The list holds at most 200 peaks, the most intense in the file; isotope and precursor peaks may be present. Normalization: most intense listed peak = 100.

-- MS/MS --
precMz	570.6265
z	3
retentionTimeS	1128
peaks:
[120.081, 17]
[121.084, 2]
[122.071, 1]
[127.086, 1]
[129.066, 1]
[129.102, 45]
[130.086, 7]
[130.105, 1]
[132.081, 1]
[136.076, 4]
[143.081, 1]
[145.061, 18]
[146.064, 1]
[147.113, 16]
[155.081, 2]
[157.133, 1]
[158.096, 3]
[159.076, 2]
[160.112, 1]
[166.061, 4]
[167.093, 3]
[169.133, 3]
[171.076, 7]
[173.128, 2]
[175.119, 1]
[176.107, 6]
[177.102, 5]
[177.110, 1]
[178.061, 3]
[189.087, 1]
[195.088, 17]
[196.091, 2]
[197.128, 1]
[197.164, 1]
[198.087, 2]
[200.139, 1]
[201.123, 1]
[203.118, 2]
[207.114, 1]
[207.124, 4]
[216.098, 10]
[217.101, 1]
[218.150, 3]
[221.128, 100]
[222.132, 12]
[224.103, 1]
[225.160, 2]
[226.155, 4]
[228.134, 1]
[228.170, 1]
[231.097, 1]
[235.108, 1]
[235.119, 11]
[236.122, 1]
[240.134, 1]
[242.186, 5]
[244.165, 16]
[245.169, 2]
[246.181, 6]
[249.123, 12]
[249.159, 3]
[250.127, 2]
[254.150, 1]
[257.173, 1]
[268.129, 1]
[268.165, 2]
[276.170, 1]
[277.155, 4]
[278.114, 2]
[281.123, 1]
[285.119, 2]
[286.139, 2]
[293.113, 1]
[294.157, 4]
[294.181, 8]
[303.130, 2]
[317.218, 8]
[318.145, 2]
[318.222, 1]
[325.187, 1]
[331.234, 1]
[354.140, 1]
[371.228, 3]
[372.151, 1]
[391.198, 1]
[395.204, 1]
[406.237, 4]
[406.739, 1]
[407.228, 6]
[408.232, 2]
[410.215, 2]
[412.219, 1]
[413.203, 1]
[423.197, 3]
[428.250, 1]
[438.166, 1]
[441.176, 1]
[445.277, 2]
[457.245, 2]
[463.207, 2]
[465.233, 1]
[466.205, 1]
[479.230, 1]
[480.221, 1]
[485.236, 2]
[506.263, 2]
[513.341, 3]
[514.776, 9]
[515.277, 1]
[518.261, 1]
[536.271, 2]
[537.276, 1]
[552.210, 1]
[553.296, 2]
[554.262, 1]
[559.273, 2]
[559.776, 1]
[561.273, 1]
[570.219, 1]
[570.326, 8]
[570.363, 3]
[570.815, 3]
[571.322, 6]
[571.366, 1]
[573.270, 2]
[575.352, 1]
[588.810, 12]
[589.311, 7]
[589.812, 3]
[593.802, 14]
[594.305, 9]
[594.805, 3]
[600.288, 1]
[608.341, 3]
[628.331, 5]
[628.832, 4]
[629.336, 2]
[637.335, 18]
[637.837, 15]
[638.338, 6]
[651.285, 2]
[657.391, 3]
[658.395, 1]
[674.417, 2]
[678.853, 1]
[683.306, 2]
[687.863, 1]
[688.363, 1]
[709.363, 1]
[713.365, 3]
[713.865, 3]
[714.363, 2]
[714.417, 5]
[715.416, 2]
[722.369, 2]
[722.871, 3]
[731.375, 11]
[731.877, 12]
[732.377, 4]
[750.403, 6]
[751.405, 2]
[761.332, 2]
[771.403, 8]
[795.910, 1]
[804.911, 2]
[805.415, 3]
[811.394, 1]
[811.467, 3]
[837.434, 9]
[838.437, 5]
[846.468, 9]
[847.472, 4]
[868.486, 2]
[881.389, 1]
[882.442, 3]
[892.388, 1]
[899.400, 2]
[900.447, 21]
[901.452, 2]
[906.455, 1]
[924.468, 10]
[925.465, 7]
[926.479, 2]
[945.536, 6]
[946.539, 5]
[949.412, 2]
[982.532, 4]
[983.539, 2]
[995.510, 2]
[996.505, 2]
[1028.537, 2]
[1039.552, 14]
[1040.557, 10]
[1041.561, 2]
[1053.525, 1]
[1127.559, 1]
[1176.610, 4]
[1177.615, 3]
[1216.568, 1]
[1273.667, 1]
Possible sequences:
1) TFSTPHGGGGPGSGPVAVK, 99%
Mods: none
Molecular formula: C75H116N22O24
Precursor error: +2.6 ppm
Intensity explained: 56%
Backbone bonds with an ion: 15 of 18
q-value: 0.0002
Source protein: Probable glycine dehydrogenase (decarboxylating) subunit 2 (gcvPB, B5Y9D3)
Species: Coprothermobacter proteolyticus
Measured neutral mass: 1708.858 Da
Marked peaks: imm F = 120.081 | imm F M+1 = 121.084 | int(GP-CO) = 127.086 | y1-H2O+ = 129.102 | y1-NH3+ = 130.086 | y1-H2O+ M+1 = 130.105 | int(GS) = 145.061 | int(GS) M+1 = 146.064 | y1+ = 147.113 | int(GP) = 155.081 | int(PV-CO) = 169.133 | int(ST-H2O) = 171.076 | int(ST) = 189.087 | int(PV) = 197.128 | int(FS-CO) = 207.114 | int(PH-CO) = 207.124 | a2+ = 221.128 | a2+ M+1 = 222.132 | y2-H2O+ = 228.170 | int(FS) = 235.108 | int(PH) = 235.119 | int(PH) M+1 = 236.122 | y2+ = 246.181 | b2+ = 249.123 | b2+ M+1 = 250.127 | int(GPV) = 254.150 | y5++ = 257.173 | int(STP-H2O) = 268.129 | int(PVA) = 268.165 | int(STP) = 286.139 | y3+ = 317.218 | b3-H2O+ = 318.145 | y3+ M+1 = 318.222 | int(GPVA) = 325.187 | y9++ = 406.237 | y9++ M+1 = 406.739 | int(STPH) = 423.197 | int(PHGGGG) = 463.207 | y5+ = 513.341 | y14++ = 588.810 | y14++ M+1 = 589.311 | y14++ M+2 = 589.812 | y15-H2O++ = 628.331 | y15-H2O++ M+1 = 628.832 | y15-H2O++ M+2 = 629.336 | y15++ = 637.335 | y15++ M+1 = 637.837 | y15++ M+2 = 638.338 | y7+ = 657.391 | y7+ M+1 = 658.395 | y16-H2O++ = 678.853 | y16++ = 687.863 | y8+ = 714.417 | y8+ M+1 = 715.416 | y17-H2O++ = 722.369 | y17-H2O++ M+1 = 722.871 | y17++ = 731.375 | y17++ M+1 = 731.877 | y17++ M+2 = 732.377 | y18-H2O++ = 795.910 | y18++ = 804.911 | y18++ M+1 = 805.415 | y9+ = 811.467 | y10+ = 868.486 | b10-H2O+ = 881.389 | b10+ = 899.400 | y12+ = 982.532 | y12+ M+1 = 983.539 | y13+ = 1039.552 | y13+ M+1 = 1040.557 | y13+ M+2 = 1041.561 | y14+ = 1176.610 | y14+ M+1 = 1177.615 | y15+ = 1273.667
Likely interfering peptide: GHVGDVSTVIR/2 at m/z 570.31, with y1+ = 175.119 | b2+ = 195.088 | b3+ = 294.157 | b5+ = 466.205 | y5+ = 575.352 | y6+ = 674.417 | y8+ = 846.468 | y9+ = 945.536

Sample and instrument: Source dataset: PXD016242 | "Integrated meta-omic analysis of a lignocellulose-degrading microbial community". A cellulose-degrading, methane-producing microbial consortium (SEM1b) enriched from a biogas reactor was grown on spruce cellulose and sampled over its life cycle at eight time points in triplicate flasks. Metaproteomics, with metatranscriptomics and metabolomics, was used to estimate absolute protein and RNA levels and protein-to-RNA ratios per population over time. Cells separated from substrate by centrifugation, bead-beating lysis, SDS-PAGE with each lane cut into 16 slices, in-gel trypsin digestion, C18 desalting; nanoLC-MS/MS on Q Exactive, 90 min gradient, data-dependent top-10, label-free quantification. Experimental condition: organism: SEM1b microbial consortium (Ruminiclostridium thermocellum, Coprothermobacter proteolyticus, Methanothermobacter thermautotrophicus and others); material: cells from culture; medium: spruce cellulose medium; time: 23 h. enzyme=trypsin. The instrument was Q Exactive, and the fragmentation method was HCD.